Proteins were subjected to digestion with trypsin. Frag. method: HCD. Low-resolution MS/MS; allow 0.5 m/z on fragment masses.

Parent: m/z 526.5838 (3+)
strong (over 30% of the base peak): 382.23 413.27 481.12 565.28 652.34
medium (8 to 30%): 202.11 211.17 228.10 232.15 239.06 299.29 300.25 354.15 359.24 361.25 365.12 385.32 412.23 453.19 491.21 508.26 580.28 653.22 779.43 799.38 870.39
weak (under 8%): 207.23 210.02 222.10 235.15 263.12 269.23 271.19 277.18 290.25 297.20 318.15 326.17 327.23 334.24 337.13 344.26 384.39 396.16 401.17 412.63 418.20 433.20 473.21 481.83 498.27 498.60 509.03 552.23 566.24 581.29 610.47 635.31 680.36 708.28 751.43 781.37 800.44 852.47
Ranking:
#1 W[Dioxidation]YVVQAFSGFEGR [very likely, 90%]
Modified residues: dioxidation on W1
Chemical formula: C74H100N18O21
Theoretical neutral mass: 1576.7310 Da
Precursor mass error: -0.9 ppm
Explained intensity: 55%
Precursor neutral mass: 1576.730 Da
Order not fixed by the main ion series: W1-Y2, G12-R13
Assignments: 232.15 y2+, 354.15 a2+, 361.25 y3+, 382.23 b2+, 453.19 a3+, 481.12 b3+, 508.26 y4+, 565.28 y5+, 566.24 y5+ isotope, 580.28 b4+, 581.29 b4+ isotope, 652.34 y6+, 653.22 y6+ isotope, 708.28 b5+, 779.43 b6+, 781.37 y7-H2O+, 799.38 y7+, 800.44 y7+ isotope, 870.39 y8+